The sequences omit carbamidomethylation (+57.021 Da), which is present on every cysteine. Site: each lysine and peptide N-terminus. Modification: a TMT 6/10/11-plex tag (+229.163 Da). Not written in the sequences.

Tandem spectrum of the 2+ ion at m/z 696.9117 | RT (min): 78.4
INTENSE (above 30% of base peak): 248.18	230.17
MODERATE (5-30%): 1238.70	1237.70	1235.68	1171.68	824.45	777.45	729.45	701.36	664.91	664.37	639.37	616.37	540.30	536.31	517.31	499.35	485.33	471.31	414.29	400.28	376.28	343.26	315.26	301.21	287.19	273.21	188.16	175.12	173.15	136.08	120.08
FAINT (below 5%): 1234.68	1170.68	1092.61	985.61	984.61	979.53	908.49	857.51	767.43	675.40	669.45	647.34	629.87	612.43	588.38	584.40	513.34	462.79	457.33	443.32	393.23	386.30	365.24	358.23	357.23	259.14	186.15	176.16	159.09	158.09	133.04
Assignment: ALAMIQCK [very high]
Molecular formula: C55[13C]8H111N13[15N]2O15S2 | Bonds covered: 7 of 7 | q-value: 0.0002 | From protein: V-type proton ATPase subunit H (Atp6v1h, Q8BVE3) | Protein's organism: Mus musculus | Precursor neutral mass: 1391.809 Da
Identified fragments: 133.04 [imm. C(cam)], 230.17 [cleaved tag], 273.21 [a1], 301.21 [b1], 376.28 [y1], 386.30 [a2], 414.29 [b2], 457.33 [a3], 485.33 [b3], 536.31 [y2], 588.38 [a4], 616.37 [b4], 647.34 [y3-NH3], 664.37 [y3], 729.45 [b5], 777.45 [y4], 857.51 [b6], 908.49 [y5], 979.53 [y6], 1092.61 [y7]

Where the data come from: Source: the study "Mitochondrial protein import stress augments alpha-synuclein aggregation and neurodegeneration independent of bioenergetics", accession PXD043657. Organism of origin: Mus musculus. Sample conditions: material: spinal cord, Triton X-100 insoluble fraction; extract: 0.5% Triton X-100 insoluble fraction. For digestion, trypsin was used. Which instrument? Orbitrap Fusion Lumos.